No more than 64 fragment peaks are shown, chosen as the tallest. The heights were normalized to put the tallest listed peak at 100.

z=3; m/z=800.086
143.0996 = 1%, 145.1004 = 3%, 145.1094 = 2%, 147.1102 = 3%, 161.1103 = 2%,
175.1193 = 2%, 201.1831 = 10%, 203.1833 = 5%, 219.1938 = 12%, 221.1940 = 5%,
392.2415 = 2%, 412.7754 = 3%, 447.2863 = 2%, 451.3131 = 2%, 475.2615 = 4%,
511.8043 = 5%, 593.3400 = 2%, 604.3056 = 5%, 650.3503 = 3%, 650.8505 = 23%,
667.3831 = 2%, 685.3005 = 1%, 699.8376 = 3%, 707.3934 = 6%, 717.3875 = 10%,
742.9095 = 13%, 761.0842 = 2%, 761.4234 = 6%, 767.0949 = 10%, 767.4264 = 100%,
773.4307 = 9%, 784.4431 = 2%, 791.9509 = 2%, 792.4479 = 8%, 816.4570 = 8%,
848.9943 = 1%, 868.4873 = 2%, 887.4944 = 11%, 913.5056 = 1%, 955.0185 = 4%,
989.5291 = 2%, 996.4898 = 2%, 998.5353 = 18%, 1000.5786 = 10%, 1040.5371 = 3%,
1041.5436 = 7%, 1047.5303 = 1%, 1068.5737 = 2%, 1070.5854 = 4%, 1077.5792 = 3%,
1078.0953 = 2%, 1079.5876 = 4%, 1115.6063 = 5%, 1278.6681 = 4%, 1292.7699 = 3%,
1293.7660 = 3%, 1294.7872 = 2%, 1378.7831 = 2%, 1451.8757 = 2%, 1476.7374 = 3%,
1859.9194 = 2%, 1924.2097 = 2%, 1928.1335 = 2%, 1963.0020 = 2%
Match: [iTRAQ8plex]-SK[iTRAQ8plex]S[Phospho]EYDIAVIETQAR
Reliability: very high
Competing matches: -
Backbone bonds with an ion: 11 of 14 | Order not shown by the fragments: S3-E4, T12-A14
Fragment ions: 175.1193 is y1, 475.2615 is y4, 604.3056 is y5, 717.3875 is y6, 816.4570 is y7, 887.4944 is y8, 1000.5786 is y9, 1115.6063 is y10, 1278.6681 is y11, 392.2415 is b1, 412.7754 is b2++, 699.8376 is b6++, 1476.7374 is y13-H3PO4, 955.0185 is y14-H3PO4++, 447.2863 is b3-H3PO4++, 511.8043 is b4-H3PO4++, 593.3400 is b5-H3PO4++, 650.8505 is b6-H3PO4++, 707.3934 is b7-H3PO4++, 742.9095 is b8-H3PO4++, 792.4479 is b9-H3PO4++, 848.9943 is b10-H3PO4++, 913.5056 is b11-H3PO4++, 767.4264 is precursor-H3PO4+++

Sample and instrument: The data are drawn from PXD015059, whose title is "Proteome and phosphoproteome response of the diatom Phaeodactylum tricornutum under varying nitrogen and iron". Sample species: Phaeodactylum tricornutum. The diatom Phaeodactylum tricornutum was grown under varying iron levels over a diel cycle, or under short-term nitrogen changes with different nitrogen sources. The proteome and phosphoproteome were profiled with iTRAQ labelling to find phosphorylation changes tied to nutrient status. Sample details: material: cells; fraction: fraction 1. Acquired on LTQ Orbitrap Velos.